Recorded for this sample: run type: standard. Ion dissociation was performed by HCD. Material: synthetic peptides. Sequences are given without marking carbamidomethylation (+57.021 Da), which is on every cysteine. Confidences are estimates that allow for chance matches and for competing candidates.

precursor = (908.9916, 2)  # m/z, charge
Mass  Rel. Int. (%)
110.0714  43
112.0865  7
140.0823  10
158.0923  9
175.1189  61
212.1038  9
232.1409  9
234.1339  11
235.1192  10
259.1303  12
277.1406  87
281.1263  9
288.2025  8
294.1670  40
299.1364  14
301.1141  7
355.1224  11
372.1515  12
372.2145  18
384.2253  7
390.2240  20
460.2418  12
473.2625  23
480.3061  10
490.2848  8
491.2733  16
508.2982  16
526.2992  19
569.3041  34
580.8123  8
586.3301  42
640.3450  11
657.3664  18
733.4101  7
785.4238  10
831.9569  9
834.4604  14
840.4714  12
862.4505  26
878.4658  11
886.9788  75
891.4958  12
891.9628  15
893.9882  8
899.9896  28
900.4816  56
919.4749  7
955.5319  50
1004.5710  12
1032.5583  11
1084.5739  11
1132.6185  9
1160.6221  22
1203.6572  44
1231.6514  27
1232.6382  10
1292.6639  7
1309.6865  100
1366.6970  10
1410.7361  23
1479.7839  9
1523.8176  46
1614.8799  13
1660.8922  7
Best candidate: HRLTPQEGLQAPGGSLR - 99%
PTMs: none
Calculated monoisotopic mass: 1815.9704 Da
Mass error: -1.0 ppm
Bond coverage: 11 of 16
Observed mass: 1815.969 Da
Order not shown by the fragments: H1-R2, P5-Q6, P12-S15
Interpreted peaks:
* 175.1189 = y1
* 288.2025 = y2
* 586.3301 = y6
* 657.3664 = y7
* 785.4238 = y8
* 955.5319 = y10
* 1084.5739 = y11
* 1309.6865 = y13
* 1410.7361 = y14
* 1523.8176 = y15
* 294.1670 = b2
* 508.2982 = b4
* 733.4101 = b6
* 862.4505 = b7
* 919.4749 = b8
* 460.2418 = b8^2
* 1032.5583 = b9
* 1160.6221 = b10
* 580.8123 = b10^2
* 1231.6514 = b11
* 158.0923 = y1-NH3
* 569.3041 = y6-NH3
* 640.3450 = y7-NH3
* 1292.6639 = y13-NH3
* 831.9569 = y16-NH3^2
* 277.1406 = b2-NH3
* 390.2240 = b3-NH3
* 490.2848 = b4-H2O
* 491.2733 = b4-NH3
* 480.3061 = a4
* 834.4604 = a7
* 1132.6185 = a10
* 1203.6572 = a11
* 899.9896 = p-H2O^2
* 900.4816 = p-NH3^2
* 212.1038 = internal PGG
* 299.1364 = internal PGGS
* 110.0714 = imm H
* 112.0865 = imm R-NH3